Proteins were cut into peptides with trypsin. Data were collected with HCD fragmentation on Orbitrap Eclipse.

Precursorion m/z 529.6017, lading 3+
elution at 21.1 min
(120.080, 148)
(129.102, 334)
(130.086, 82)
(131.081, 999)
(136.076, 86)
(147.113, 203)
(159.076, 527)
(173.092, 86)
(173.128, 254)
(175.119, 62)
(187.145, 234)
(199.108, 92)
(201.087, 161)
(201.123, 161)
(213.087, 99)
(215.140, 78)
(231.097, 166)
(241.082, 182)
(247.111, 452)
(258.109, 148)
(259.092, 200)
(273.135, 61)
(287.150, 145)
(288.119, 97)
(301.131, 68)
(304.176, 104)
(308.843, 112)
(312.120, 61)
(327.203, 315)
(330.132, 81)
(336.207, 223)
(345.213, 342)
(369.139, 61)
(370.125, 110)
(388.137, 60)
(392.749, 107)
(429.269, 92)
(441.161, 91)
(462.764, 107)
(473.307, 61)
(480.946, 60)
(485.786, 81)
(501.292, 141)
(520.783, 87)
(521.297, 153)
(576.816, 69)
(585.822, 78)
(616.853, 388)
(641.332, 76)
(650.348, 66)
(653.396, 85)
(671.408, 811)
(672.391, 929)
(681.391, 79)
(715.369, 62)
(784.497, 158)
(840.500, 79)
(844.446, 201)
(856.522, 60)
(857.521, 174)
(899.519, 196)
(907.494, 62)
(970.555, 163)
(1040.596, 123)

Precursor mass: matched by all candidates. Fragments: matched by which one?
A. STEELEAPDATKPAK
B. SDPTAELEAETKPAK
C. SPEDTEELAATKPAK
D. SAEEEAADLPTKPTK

D

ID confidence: near certain
Peak identities:
a2 131.08
y6 671.41
b2 159.08
y3 345.21
y1-H2O 129.10
y3-H2O 327.20
y6^2 336.21
y1 147.11
EE internal 259.09
y8 899.52
EE-H2O internal 241.08
EE-CO internal 231.10
y9 970.56
AE internal 201.09
y7 784.50
y10^2 521.30
AAD internal 258.11
EEE-H2O internal 370.13
y7^2 392.75
b3 288.12
PT internal 199.11
AE-CO internal 173.09
y6-H2O 653.40
y1-NH3 130.09
AEE internal 330.13
y9^2 485.79
y11^2 585.82
y12-H2O^2 641.33
y11-H2O^2 576.82
y12^2 650.35
AEE-H2O internal 312.12
y4 473.31
EEE internal 388.14